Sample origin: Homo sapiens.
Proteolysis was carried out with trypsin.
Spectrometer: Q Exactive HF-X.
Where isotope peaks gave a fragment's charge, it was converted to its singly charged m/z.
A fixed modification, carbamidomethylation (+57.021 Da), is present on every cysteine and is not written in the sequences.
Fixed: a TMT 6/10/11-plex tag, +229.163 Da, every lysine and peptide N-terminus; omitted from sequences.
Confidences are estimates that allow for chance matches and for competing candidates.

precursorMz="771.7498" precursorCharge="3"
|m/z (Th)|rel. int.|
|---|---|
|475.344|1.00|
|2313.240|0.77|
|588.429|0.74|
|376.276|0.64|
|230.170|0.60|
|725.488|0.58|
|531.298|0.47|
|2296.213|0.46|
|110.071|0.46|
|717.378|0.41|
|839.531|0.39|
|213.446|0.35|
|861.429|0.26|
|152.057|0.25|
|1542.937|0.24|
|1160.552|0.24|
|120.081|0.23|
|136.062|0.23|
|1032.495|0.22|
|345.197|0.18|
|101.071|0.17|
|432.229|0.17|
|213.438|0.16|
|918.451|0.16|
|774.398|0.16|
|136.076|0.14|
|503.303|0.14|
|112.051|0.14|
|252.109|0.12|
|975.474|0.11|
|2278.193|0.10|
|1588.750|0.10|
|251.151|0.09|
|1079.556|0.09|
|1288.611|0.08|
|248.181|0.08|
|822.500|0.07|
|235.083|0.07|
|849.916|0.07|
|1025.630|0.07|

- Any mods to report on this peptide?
  No, nothing to report.

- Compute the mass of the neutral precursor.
  2312.228 Da, calculated as (m/z − 1.00728) × 3.

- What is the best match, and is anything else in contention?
  1. DSVWGSGGGQQSVNHLVK - 0.99

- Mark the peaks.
    101.071 imm Q
  110.071 imm H
  230.170 intact tag
  251.151 int. HL
  252.109 int. NH
  345.197 b1
  376.276 y1
  432.229 b2
  475.344 y2
  503.303 a3
  531.298 b3
  588.429 y3
  717.378 b4
  725.488 y4
  774.398 b5
  822.500 y5-NH3
  839.531 y5
  861.429 b6
  918.451 b7
  975.474 b8
  1025.630 y7
  1032.495 b9
  1160.552 b10
  1288.611 b11
  1588.750 b14
  2313.240 prec

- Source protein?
  Programmed cell death protein 4 (PDCD4, Q53EL6), residues 312 to 329.

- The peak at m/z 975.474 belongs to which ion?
  Peak at m/z 975.474, assigned b8: the first 8 residues (DSVWGSGG), charge 1+.

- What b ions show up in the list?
  b1, b2, b3, b4, b5, b6, b7, b8, b9, b10, b11 and b14.

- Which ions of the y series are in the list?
  y1, y2, y3, y4, y5 and y7.